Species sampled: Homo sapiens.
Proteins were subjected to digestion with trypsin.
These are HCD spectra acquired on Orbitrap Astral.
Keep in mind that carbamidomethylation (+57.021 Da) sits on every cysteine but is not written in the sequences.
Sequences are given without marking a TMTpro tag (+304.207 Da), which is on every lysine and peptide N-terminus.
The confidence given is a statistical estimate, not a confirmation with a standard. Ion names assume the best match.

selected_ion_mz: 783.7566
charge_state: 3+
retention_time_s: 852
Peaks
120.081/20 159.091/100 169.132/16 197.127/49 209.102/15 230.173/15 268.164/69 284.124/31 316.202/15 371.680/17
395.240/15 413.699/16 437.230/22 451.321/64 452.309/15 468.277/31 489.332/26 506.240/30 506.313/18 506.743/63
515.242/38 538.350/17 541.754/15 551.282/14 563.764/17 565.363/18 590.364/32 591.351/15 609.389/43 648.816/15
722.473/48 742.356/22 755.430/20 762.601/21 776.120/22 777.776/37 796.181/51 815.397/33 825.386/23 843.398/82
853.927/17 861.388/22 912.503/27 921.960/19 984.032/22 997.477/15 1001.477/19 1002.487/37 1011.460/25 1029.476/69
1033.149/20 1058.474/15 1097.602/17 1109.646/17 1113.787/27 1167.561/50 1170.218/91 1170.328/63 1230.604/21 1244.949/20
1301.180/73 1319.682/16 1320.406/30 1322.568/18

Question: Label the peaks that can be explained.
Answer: imm. W (159.091); int PVA (268.164); y1 (451.321); b1 (468.277); y2 (538.350); y3 (609.389); y4 (722.473); b3 (742.356); b4-H2O (825.386); b4 (843.398); a5 (1001.477); b5-H2O (1011.460); b5 (1029.476)

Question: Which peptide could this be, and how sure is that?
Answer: YCNTWPVAISMLASK 99%

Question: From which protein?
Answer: Sorbitol dehydrogenase (SORD, Q00796), residues 300 to 314.

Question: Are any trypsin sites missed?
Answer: No, none.

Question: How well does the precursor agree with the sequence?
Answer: The deviation from the calculated m/z of 783.7579 is -1.6 ppm.

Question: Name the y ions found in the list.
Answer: y1, y2, y3 and y4.